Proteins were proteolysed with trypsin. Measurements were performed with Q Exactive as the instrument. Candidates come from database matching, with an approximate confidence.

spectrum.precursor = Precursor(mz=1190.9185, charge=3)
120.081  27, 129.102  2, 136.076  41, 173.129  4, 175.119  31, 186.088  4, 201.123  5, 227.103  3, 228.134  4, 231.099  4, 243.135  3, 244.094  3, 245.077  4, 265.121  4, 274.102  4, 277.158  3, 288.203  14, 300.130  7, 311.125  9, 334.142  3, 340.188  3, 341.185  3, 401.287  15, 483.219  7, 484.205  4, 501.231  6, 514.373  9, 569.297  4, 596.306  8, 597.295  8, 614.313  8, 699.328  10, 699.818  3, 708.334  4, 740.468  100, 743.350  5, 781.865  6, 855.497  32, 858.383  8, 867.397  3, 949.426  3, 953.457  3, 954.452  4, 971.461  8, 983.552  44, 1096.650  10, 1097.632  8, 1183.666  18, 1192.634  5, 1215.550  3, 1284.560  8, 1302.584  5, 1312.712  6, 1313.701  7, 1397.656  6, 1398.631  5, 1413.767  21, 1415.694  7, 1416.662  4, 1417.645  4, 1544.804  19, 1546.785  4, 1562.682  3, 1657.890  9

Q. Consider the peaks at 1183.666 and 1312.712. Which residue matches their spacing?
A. The spacing of 129.046 matches glutamate (E), whose residue mass is 129.043.

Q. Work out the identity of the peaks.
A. 175.119 is y1 +R | 288.203 is y2 +I | 401.287 is y3 +L | 514.373 is y4 +L | 740.468 is y6 +PE | 855.497 is y7 +D | 983.552 is y8 +Q | 1096.650 is y9 +L | 1183.666 is y10 +S | 1312.712 is y11 +E | 1413.767 is y12 +T | 1544.804 is y13 +M | 1657.890 is y14 +L | 274.102 is b3 +EGS | 501.231 is b5 +LN | 614.313 is b6 +I | 743.350 is b7 +E | 858.383 is b8 +D | 971.461 is b9 +I | 1215.550 is b11 +DE | 1302.584 is b12 +S | 483.219 is b5-H2O | 484.205 is b5-NH3 | 596.306 is b6-H2O | 597.295 is b6-NH3 | 953.457 is b9-H2O | 954.452 is b9-NH3 | 1284.560 is b12-H2O | 1397.656 is b13-H2O | 1398.631 is b13-NH3 | 173.129 is internal-SL-CO | 201.123 is internal-SL | 227.103 is internal-PE | 228.134 is internal-LN | 231.099 is internal-TE | 243.135 is internal-IE | 244.094 is internal-QD | 245.077 is internal-ED | 265.121 is internal-TY | 340.188 is internal-PEL | 120.081 is F immonium | 136.076 is Y immonium

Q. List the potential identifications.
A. EGSLNIEDIDESLFSTYLMTESLQDPELLIR
Confidence in the match: 99%
Close rivals: n/a

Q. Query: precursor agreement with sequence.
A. Referenced to the computed m/z of 1190.9184, the error is +0.1 ppm.

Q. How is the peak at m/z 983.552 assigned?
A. The ion y8 gives the peak at m/z 983.552; it corresponds to the last 8 residues (QDPELLIR), charge 1+.

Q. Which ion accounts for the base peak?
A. Peak m/z 740.468 -> y6: the last 6 residues (PELLIR), charge 1+.

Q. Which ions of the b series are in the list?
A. b3, b5, b6, b7, b8, b9, b11 and b12.